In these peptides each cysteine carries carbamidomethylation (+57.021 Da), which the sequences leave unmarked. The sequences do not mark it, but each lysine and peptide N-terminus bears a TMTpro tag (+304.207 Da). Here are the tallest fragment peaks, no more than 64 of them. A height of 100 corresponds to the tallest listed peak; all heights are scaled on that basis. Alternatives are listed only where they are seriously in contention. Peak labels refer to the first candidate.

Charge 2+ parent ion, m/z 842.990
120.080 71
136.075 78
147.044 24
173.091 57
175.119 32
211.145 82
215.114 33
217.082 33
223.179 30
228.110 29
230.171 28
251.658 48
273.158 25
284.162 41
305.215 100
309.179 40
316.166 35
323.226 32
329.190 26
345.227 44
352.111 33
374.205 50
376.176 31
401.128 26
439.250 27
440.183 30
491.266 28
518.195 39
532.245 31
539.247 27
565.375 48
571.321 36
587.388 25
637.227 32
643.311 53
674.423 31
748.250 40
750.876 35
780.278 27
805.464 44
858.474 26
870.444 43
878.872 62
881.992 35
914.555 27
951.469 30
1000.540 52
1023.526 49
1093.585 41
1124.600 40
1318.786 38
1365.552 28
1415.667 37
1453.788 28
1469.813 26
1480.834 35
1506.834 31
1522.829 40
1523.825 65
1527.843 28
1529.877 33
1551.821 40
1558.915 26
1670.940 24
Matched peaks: 175.119: y1 +R, 345.227: y3 +IG, 565.375: b2 +LF, 215.114: y2-NH3, 120.080: Imm-F, 136.075: Imm-Y, 305.215: tag ion
Proposed peptides:
1) LFGTPFYPLIGR, probable
Modifications: only the fixed ones
Chemical formula: C77[13C]7H126N16[15N]2O18
Monoisotopic mass: 1683.9673 Da
Intensity explained: 16%
Bond coverage: 3 of 11
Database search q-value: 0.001
Taxon: Homo sapiens
Measured neutral mass: 1683.965 Da

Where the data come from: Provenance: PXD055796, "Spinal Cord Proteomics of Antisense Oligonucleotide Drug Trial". The origin of the sample is Homo sapiens. Digestion was done with trypsin. Spectra from Orbitrap Astral, fragmentation method HCD.